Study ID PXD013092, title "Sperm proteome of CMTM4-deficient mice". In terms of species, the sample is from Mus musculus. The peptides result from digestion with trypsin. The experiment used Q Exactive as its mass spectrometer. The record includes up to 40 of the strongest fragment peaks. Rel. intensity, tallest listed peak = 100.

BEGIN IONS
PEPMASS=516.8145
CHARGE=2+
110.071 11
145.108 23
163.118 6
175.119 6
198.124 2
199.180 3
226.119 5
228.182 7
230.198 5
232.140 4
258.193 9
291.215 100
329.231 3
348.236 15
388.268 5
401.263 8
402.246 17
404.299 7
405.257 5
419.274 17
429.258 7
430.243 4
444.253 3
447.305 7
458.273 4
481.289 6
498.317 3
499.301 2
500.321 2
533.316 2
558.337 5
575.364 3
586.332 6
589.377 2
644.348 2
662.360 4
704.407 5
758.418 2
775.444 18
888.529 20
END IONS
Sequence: [+144.1021]-LAEQVGK[+144.1021] (fairly high)
Molecular formula: C40[13C]6H81N11[15N]2O13; Bonds covered: 6 of 6; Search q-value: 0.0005; Protein: Interferon-inducible GTPase 5 (Irgc, Q8C262); Protein's organism: Mus musculus
Fragment ions:
291.215 y1+
348.236 y2+
447.305 y3+
575.364 y4+
704.407 y5+
775.444 y6+
258.193 b1+
329.231 b2+
458.273 b3+
586.332 b4+
558.337 y4-NH3+
758.418 y6-NH3+
230.198 a1+
145.108 cleaved tag